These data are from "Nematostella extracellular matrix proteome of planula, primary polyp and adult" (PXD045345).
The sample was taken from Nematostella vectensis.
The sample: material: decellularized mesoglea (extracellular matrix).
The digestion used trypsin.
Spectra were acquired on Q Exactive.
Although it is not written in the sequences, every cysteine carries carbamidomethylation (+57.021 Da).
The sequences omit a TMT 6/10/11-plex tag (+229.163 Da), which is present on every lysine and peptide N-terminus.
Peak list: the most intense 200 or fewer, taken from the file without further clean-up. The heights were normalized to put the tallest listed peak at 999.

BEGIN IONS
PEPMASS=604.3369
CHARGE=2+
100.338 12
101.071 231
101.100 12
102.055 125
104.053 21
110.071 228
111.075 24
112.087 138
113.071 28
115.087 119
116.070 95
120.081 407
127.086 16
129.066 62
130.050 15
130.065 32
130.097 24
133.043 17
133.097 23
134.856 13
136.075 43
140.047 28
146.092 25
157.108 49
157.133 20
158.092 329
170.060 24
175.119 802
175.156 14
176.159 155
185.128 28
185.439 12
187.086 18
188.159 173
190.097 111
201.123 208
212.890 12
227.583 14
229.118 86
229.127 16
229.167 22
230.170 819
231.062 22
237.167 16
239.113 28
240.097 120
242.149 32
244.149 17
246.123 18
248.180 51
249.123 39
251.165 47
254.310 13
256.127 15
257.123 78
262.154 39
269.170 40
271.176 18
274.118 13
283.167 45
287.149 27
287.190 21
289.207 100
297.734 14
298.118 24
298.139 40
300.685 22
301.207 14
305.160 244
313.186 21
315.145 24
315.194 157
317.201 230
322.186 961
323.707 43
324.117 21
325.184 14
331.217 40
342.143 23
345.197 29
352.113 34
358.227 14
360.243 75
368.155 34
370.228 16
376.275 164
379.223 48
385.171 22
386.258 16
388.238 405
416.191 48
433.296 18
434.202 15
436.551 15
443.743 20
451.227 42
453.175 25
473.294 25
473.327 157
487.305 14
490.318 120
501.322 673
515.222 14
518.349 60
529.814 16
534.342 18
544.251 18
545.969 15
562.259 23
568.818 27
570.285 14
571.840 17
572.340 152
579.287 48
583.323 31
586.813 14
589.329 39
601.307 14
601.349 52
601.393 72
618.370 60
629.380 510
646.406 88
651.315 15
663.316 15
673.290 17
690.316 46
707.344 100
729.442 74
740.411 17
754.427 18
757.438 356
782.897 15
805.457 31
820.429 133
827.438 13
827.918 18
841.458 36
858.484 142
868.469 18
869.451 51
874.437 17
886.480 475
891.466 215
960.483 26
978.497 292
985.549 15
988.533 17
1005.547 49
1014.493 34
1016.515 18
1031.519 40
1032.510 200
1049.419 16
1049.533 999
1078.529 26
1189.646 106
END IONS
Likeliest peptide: SAIQQEFR
Probability: 99%
Mods: only the fixed ones; Calculated monoisotopic mass: 1206.6560 Da; Mass error: +2.7 ppm; Matched intensity: 58%; Cleavages seen: 7 of 7; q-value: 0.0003; Protein match: Peptidase S1 domain-containing protein (NEMVEDRAFT_v1g2158, A7SZF8); Taxon: Nematostella vectensis; Stretches of unproven order: none
Matched peaks: immonium Q = 101.071 | immonium E = 102.055 | immonium R-NH3 = 112.087 | immonium F = 120.081 | y1-H2O = 157.108 | int. AI-CO = 157.133 | y1-NH3 = 158.092 | y1 = 175.119 | int. AI = 185.128 | int. QQ-CO = 229.127 | intact tag = 230.170 | int. IQ = 242.149 | int. QQ = 257.123 | a1 = 289.207 | y2-NH3 = 305.160 | int. AIQ = 313.186 | b1 = 317.201 | y2 = 322.186 | a2 = 360.243 | b2-H2O = 370.228 | b2 = 388.238 | y3-NH3 = 434.202 | y3 = 451.227 | a3 = 473.327 | b3 = 501.322 | y4-NH3 = 562.259 | y4 = 579.287 | b4 = 629.380 | y5-NH3 = 690.316 | y5 = 707.344 | a5 = 729.442 | b5-NH3 = 740.411 | b5 = 757.438 | y6 = 820.429 | a6 = 858.484 | b6-H2O = 868.469 | b6-NH3 = 869.451 | y7-NH3 = 874.437 | b6 = 886.480 | y7 = 891.466 | b7-NH3 = 1016.515